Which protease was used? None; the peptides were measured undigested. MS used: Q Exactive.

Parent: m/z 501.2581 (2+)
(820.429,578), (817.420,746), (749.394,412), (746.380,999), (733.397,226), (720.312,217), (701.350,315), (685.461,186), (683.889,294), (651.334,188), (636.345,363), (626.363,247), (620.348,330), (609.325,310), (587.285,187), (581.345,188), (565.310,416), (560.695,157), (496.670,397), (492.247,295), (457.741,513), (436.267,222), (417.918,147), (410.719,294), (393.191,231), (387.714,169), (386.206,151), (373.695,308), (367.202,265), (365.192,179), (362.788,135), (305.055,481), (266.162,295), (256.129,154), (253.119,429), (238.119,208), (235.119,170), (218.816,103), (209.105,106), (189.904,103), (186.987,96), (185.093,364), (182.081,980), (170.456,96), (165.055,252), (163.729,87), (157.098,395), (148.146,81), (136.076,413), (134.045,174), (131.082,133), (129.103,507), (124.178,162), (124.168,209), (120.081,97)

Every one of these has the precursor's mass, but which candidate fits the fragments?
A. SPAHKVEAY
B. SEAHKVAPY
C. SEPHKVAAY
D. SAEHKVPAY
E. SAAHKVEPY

A
The counts of b and y ions that match are 14 for A, 4 for B, 6 for C, 6 for D and 4 for E.

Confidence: 0.99
Interpreted peaks: {"182.081": "y1", "253.119": "y2", "609.325": "y5", "746.380": "y6", "373.695": "y6^2", "817.420": "y7", "457.741": "y8^2", "185.093": "b2", "256.129": "b3", "393.191": "b4", "620.348": "b6", "749.394": "b7", "820.429": "b8", "410.719": "b8^2", "238.119": "b3-H2O", "157.098": "a2", "365.192": "a4", "492.247": "precursor-H2O^2", "209.105": "internal AH", "266.162": "internal HK", "436.267": "internal AHKV", "136.076": "imm Y"}